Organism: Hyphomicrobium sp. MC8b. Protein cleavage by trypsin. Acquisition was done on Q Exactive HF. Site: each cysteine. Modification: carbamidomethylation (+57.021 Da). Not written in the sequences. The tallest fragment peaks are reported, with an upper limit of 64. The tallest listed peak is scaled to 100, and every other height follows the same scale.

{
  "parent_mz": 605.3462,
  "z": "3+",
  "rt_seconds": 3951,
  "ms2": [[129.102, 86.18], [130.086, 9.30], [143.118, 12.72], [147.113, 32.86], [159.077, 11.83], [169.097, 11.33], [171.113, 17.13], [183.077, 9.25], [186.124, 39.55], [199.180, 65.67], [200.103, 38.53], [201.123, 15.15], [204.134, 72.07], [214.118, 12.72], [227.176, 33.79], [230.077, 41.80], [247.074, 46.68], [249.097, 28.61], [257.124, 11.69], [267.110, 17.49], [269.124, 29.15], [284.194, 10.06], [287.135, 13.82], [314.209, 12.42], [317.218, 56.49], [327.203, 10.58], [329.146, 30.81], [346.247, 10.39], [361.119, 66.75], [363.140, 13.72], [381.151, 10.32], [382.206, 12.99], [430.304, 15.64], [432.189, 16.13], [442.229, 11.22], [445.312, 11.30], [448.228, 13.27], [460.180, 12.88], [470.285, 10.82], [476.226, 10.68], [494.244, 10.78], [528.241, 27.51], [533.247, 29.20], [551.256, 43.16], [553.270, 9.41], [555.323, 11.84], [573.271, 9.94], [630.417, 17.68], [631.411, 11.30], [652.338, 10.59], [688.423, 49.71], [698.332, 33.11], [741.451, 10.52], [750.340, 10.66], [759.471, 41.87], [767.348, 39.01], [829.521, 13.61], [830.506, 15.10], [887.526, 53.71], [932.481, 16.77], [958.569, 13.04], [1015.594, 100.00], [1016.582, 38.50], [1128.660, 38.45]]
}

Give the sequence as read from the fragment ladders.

Precursor (3+) at m/z 605.3462: neutral mass 1813.017 Da.

Stepping through the y ions from the C-terminus, beginning from water plus a proton (19.018):
y1 147.113: +128.095 = K
y3 346.247: +199.134 = maybe A + K; order not shown
y4 445.312: +99.065 = V
y? 631.411: +186.099 = maybe W, or S + V; order not shown
y? 688.423: +57.012 = G
y? 759.471: +71.048 = A
y? 830.506: +71.035 = A
y? 887.526: +57.020 = G
y? 958.569: +71.043 = A
y? 1015.594: +57.025 = G
y? 1128.660: +113.066 = L/I
From the last y ion up to MH+: 685.36 = an unassigned stretch

b series, reading in from the N-terminus, initial value a proton (1.007):
b2 247.074: +246.067 = maybe D + M; order not shown
b3 361.119: +114.045 = N
b4 460.180: +99.061 = V
b5 573.271: +113.091 = L/I

From b 573.271, y 1128.660 and the neutral mass: 113.10 = L/I

So far the sequence reads <gap 246.067>NVLLLGAGAAG<gap 186.099>V<gap 199.134>K, with masses in place of the unread parts. L is written for L/I.

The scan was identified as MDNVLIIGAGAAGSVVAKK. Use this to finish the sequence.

MD weighs 246.067, for the gap of 246.067.
SV weighs 186.100, for the gap of 186.099.
AK weighs 199.132, for the gap of 199.134.
Whole peptide: calculated 1813.013 Da, measured 1813.017.

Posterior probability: 0.99
Annotated peaks: 147.113 -> y1+ | 346.247 -> y3+ | 445.312 -> y4+ | 631.411 -> y6+ | 688.423 -> y7+ | 759.471 -> y8+ | 830.506 -> y9+ | 887.526 -> y10+ | 958.569 -> y11+ | 1015.594 -> y12+ | 1128.660 -> y13+ | 247.074 -> b2+ | 361.119 -> b3+ | 460.180 -> b4+ | 573.271 -> b5+ | 129.102 -> y1-H2O+ | 130.086 -> y1-NH3+ | 741.451 -> y8-H2O+ | 432.189 -> a4+ | 200.103 -> internal AGA | 257.124 -> internal GAGA | 284.194 -> internal IIG | 287.135 -> internal AAGS | 327.203 -> internal NVL | 329.146 -> internal DNV | 442.229 -> internal DNVL